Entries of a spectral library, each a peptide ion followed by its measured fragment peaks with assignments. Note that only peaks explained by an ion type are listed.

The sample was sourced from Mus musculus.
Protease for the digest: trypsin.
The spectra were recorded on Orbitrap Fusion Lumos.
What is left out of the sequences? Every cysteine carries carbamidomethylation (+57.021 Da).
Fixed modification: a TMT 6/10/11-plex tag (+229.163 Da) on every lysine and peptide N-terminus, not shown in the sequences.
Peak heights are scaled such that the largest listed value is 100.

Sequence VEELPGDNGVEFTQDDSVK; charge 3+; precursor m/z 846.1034
[
120.0810 [34] [imm. F]
230.1705 [45] [tag ion]
270.1086 [13] [int(PGD)]
301.2445 [13] [a1+]
376.2762 [64] [y1+]
441.1729 [19] [int(PGDNG)]
458.2812 [18] [b2+]
475.3452 [25] [y2+]
559.3294 [24] [a3+]
562.3781 [42] [y3+]
587.3246 [72] [b3+]
672.4127 [23] [a4+]
677.4061 [14] [y4+]
700.4088 [100] [b4+]
792.4346 [12] [y5+]
969.5048 [22] [b7+]
1140.5754 [20] [b9+]
]
Estimated probability: 0.99

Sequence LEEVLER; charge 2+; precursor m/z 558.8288
[
158.0929 [16] [y1-NH3+]
175.1194 [87] [y1+]
230.1707 [100] [tag ion]
287.1355 [7] [y2-NH3+]
315.2602 [10] [a1+]
343.2549 [16] [b1+]
400.2196 [7] [y3-NH3+]
444.3017 [5] [a2+]
472.2971 [14] [b2+]
516.3147 [12] [y4+]
573.3452 [8] [a3+]
601.3403 [55] [b3+]
645.3570 [10] [y5+]
672.4135 [11] [a4+]
700.4086 [43] [b4+]
774.3986 [11] [y6+]
813.4915 [15] [b5+]
]
Estimated probability: 0.98